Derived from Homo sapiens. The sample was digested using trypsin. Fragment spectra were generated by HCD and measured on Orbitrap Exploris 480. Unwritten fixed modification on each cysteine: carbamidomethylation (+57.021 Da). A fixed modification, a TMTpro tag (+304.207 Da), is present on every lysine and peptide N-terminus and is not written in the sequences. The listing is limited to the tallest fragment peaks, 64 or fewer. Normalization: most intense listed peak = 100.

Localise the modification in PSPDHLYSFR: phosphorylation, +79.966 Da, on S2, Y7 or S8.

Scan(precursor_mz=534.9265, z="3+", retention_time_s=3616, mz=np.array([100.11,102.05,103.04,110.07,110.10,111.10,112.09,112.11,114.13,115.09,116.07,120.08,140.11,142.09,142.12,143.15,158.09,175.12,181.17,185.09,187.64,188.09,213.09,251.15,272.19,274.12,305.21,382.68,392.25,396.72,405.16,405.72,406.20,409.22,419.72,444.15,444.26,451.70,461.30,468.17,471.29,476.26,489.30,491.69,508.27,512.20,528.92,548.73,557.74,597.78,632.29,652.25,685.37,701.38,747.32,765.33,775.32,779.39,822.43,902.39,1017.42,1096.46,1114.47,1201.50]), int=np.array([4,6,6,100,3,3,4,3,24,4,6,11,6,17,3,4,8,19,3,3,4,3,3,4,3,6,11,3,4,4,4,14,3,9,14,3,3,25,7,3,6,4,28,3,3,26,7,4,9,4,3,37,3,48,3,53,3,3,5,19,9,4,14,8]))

The modification sits at Y7, so the peptide is PSPDHLY(+79.97)SFR. The ions y3 at 409.22 and b7++ at 597.78 fit Y7 and not S8. Looking at y4 at 652.25, b4 at 701.38 and y5 at 765.33, the match is with Y7, not with S2.

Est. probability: 99%
Explained peaks:
ion	m/z
immonium H	110.07
immonium R-NH3	112.09
immonium F	120.08
y1-NH3	158.09
y1	175.12
internal-SP	185.09
internal-PD	213.09
internal-HL	251.15
cleaved tag	305.21
y3	409.22
b5++	419.72
internal-LY(+79.97)S	444.15
y6++	451.70
a2	461.30
b2-H2O	471.29
b6++	476.26
b2	489.30
p-H2O+++	528.92
y8-H2O++	548.73
y8++	557.74
b7++	597.78
b8-H2O++	632.29
y4	652.25
b4	701.38
y5-H2O	747.32
y5	765.33
y6	902.39
y7	1017.42
y8-H2O	1096.46
y8	1114.47
y9	1201.50